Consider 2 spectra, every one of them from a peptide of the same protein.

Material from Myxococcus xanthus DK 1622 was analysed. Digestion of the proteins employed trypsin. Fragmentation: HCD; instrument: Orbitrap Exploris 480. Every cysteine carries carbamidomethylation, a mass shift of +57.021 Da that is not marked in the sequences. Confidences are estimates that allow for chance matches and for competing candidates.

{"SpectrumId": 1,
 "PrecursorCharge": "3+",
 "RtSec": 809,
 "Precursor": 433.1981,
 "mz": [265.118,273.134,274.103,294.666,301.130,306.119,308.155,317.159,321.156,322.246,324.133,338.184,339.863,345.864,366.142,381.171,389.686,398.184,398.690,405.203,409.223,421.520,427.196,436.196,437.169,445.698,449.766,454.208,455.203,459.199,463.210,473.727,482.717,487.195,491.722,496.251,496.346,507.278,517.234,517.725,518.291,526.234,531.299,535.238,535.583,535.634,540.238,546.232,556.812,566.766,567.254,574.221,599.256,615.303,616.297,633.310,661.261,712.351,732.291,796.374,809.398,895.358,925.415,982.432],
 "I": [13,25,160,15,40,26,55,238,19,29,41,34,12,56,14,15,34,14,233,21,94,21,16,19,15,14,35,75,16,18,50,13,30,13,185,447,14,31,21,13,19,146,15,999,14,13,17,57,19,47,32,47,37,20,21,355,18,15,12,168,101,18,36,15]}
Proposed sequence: DISGEYHSAYR (0.99)
Identified fragments: 273.13 -> int(YH-CO); 274.10 -> int(SGE); 301.13 -> int(YH); 308.16 -> y_5-H2O++; 317.16 -> y_5++; 321.16 -> y_2-NH3; 338.18 -> y_2; 389.69 -> y_6-H2O++; 398.69 -> y_6++; 409.22 -> y_3; 427.20 -> precursor-H2O+++; 437.17 -> int(SGEY); 454.21 -> y_7-H2O++; 459.20 -> int(YHSA); 463.21 -> y_7++; 482.72 -> y_8-H2O++; 487.20 -> int(GEYH); 491.72 -> y_8++; 496.25 -> y_4; 526.23 -> y_9-H2O++; 535.24 -> y_9++; 615.30 -> y_5-H2O; 633.31 -> y_5; 796.37 -> y_6; 925.42 -> y_7; 982.43 -> y_8

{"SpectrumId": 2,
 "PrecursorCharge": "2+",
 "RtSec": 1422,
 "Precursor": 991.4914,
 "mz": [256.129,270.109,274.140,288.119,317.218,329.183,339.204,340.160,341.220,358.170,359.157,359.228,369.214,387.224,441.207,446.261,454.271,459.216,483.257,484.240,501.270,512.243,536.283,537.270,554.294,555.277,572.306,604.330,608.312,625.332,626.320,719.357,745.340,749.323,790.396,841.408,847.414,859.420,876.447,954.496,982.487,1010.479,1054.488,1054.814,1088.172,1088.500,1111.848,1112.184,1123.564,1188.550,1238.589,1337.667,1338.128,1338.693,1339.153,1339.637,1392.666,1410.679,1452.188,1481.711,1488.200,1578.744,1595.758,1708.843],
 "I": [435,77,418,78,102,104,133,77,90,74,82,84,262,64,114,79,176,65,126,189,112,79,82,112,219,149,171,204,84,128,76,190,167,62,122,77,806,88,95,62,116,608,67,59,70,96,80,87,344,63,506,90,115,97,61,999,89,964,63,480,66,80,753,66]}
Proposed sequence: TATINAATDLYGADSAEVAK (0.99)
Identified fragments: 256.13 -> b_3-H2O; 270.11 -> int(ATD-H2O); 274.14 -> b_3; 288.12 -> int(ATD); 317.22 -> y_3; 329.18 -> int(TIN); 358.17 -> int(NAAT); 359.16 -> int(AATD); 359.23 -> a_4; 369.21 -> b_4-H2O; 387.22 -> b_4; 446.26 -> y_4; 483.26 -> b_5-H2O; 484.24 -> b_5-NH3; 501.27 -> b_5; 554.29 -> b_6-H2O; 555.28 -> b_6-NH3; 572.31 -> b_6; 604.33 -> y_6; 625.33 -> b_7-H2O; 626.32 -> b_7-NH3; 719.36 -> y_7; 790.40 -> y_8; 841.41 -> b_9-H2O; 847.41 -> y_9; 859.42 -> b_9; 954.50 -> b_10-H2O; 982.49 -> precursor-H2O++; 1010.48 -> y_10; 1123.56 -> y_11; 1238.59 -> y_12; 1339.64 -> y_13; 1392.67 -> y_14-H2O; 1410.68 -> y_14; 1481.71 -> y_15; 1578.74 -> y_16-NH3; 1595.76 -> y_16; 1708.84 -> y_17

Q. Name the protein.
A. Peptidase, M4 (Thermolysin) family (MXAN_2754, Q1D8Q2).

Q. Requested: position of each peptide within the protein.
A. DISGEYHSAYR (199-209), TATINAATDLYGADSAEVAK (695-714).

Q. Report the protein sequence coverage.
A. The coverage comes to 31 of 725 residues, or 4%.